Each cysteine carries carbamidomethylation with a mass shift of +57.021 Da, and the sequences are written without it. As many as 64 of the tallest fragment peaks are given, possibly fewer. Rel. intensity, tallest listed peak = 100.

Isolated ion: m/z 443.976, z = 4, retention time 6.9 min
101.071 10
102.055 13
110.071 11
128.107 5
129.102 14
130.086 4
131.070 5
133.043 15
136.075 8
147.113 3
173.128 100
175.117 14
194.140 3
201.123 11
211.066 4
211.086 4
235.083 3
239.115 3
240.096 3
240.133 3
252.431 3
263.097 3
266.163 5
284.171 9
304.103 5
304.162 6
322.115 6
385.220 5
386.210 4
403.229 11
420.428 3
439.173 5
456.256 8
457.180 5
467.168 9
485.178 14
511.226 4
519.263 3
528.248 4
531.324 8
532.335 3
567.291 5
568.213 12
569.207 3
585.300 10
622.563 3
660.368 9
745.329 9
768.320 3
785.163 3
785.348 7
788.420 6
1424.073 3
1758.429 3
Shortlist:
#1 SLQERNQEQEKVER, probability 99%
Formula: C71H121N25O28
Intensity explained: 47%
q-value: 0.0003
Protein: Eukaryotic translation initiation factor 3 subunit C (Eif3c, Q8R1B4)
Position in protein: 652-665
Neutral mass: 1771.875 Da
Order not shown by the fragments: S1-L2, Q3-E8
Ion assignments: imm Q (101.071), imm E (102.055), a2 (173.128), y1 (175.117), b2 (201.123), y4^2 (266.163), y2 (304.162), y3-H2O (385.220), y3-NH3 (386.210), y3 (403.229), internal QERN (528.248), y4 (531.324), y5 (660.368), y6 (788.420)

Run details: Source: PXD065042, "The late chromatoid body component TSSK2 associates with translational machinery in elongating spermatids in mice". Organism of origin: Mus musculus. The study asks what the late chromatoid body does in elongating mouse spermatids, by identifying proteins that interact with its marker kinase TSSK2. TSSK2 complexes were immunoprecipitated from adult mouse testis lysate in two replicates and compared with a control mouse IgG immunoprecipitation by LC-MS/MS. Recorded for this sample: strain: C57BL/6; material: testis lysate; treatment: anti-TSSK2 immunoprecipitation; extract: co-immunoprecipitation on Protein G beads. Enzyme: trypsin. The instrument in this experiment was Q Exactive HF; ions were fragmented by HCD.